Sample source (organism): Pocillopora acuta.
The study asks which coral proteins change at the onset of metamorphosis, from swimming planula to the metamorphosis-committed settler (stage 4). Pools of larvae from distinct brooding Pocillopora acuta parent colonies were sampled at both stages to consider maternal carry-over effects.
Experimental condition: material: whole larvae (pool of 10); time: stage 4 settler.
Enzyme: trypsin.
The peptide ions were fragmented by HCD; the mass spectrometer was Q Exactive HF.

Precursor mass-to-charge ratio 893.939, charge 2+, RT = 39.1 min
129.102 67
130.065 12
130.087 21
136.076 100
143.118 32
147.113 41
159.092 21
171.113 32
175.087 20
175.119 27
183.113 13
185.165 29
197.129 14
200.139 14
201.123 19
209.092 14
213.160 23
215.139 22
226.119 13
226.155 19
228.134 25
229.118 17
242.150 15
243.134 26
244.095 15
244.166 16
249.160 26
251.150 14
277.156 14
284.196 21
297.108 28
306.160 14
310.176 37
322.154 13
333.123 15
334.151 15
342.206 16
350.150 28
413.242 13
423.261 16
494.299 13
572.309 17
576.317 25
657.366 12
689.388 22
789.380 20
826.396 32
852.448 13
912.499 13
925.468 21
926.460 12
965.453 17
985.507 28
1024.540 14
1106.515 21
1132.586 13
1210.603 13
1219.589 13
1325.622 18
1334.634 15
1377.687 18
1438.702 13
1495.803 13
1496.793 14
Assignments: 136.076: imm Y | 143.118: a2 | 171.113: b2 | 985.507: y8 | 297.108: y2 | 576.317: PVHLE internal | 284.196: b3 | 789.380: y6 | 1377.687: b12 | 413.242: b4
Rank 1: LGLEC(cam)TQPVHLELYD [0.99]
Mods: carbamidomethylation on C5; Elemental formula: C79H123N19O26S; Theoretical neutral mass: 1785.8607 Da; Bond coverage: 7 of 14; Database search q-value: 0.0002; From protein: NADH dehydrogenase [ubiquinone] 1 alpha subcomplex subunit 8 (pdam_00008417, A0A3M6TW27); Location: 114-128; Measured neutral mass: 1785.863 Da; Residues the ladder does not order: L1-G2, C5-Q7, P8-V9, H10-E12, Y14-D15